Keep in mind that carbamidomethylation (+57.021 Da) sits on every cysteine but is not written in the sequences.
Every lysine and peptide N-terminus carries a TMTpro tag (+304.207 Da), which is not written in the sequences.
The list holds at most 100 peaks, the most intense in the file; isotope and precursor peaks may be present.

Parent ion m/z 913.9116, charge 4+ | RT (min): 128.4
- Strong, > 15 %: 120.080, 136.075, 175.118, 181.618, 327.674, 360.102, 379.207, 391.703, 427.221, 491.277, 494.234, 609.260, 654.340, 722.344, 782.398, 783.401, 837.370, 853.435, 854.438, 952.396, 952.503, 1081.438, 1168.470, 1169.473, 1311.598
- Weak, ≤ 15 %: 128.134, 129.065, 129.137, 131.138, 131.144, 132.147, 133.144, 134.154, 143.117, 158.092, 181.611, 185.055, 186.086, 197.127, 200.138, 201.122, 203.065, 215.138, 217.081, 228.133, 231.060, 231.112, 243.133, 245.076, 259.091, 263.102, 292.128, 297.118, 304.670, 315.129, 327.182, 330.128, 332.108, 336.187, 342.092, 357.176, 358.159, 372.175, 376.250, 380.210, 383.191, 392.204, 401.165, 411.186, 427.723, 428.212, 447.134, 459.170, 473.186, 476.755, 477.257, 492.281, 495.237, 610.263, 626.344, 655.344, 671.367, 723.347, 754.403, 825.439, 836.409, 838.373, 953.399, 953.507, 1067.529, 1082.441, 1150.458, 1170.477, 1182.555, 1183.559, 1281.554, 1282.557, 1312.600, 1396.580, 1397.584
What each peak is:
- 175.118: y1 +R
- 379.207: y3 +GF
- 494.234: y4 +D
- 609.260: y5 +D
- 722.344: y6 +I
- 837.370: y7 +D
- 952.396: y8 +D
- 1081.438: y9 +E
- 1168.470: y10 +S
- 1281.554: y11 +I
- 1396.580: y12 +D
- 376.250: b1 +A
- 491.277: b2 +D
- 654.340: b3 +Y
- 782.398: b4 +Q
- 853.435: b5 +A
- 952.503: b6 +V
- 1067.529: b7 +D
- 1182.555: b8 +D
- 1311.598: b9 +E
- 158.092: y1-NH3
- 1150.458: y10-H2O
- 836.409: b5-NH3
- 626.344: a3
- 754.403: a4
- 825.439: a5
- 186.086: internal AN
- 200.138: internal NL-CO
- 201.122: internal IS
- 203.065: internal DD-CO
- 215.138: internal EI-CO
- 217.081: internal SE
- 228.133: internal NL
- 231.060: internal DD
- 243.133: internal EI
- 245.076: internal DE
- 259.091: internal EE
- 263.102: internal FD
- 292.128: internal YQ
- 297.118: internal EAN-H2O
- 315.129: internal EAN
- 330.128: internal VDD
- 332.108: internal SED
- 342.092: internal DDE-H2O
- 357.176: internal NLE
- 358.159: internal DEI
- 360.102: internal DDE
- 372.175: internal EIE
- 401.165: internal AVDD
- 428.212: internal IEAN
- 447.134: internal SEDD
- 459.170: internal VDDE
- 473.186: internal DDEI
- 120.080: immonium F
- 136.075: immonium Y
- 128.134: reporter
- 129.137: reporter
- 131.138: reporter
- 131.144: reporter
- 132.147: reporter
- 133.144: reporter
- 134.154: reporter
- 380.210: y3 isotope
- 492.281: b2 isotope
- 495.237: y4 isotope
- 610.263: y5 isotope
- 655.344: b3 isotope
- 723.347: y6 isotope
- 783.401: b4 isotope
- 838.373: y7 isotope
- 854.438: b5 isotope
- 953.399: y8 isotope
- 953.507: b6 isotope
- 1082.441: y9 isotope
- 1169.473: y10 isotope
- 1170.477: y10 2nd isotope
- 1183.559: b8 isotope
- 1282.557: y11 isotope
- 1312.600: b9 isotope
- 1397.584: y12 isotope
Best hit: ADYQAVDDEIEANLEEFDISEDDIDDGFR (secure)
Modifications: only the fixed ones
Calculated monoisotopic mass: 3651.6185 Da
Mass error: -0.3 ppm
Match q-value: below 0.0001
Source protein: Calpain-2 catalytic subunit (CAPN2, P17655)
Organism: Homo sapiens

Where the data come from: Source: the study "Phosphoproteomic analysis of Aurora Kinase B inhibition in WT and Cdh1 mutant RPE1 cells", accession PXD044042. Sample: Homo sapiens. Recorded for this sample: strain: RPE1; material: cells; tmt mix: wild type and Cdh1 mutant, barasertib and untreated. Peptides were generated by digestion with trypsin. These are HCD spectra acquired on Orbitrap Eclipse.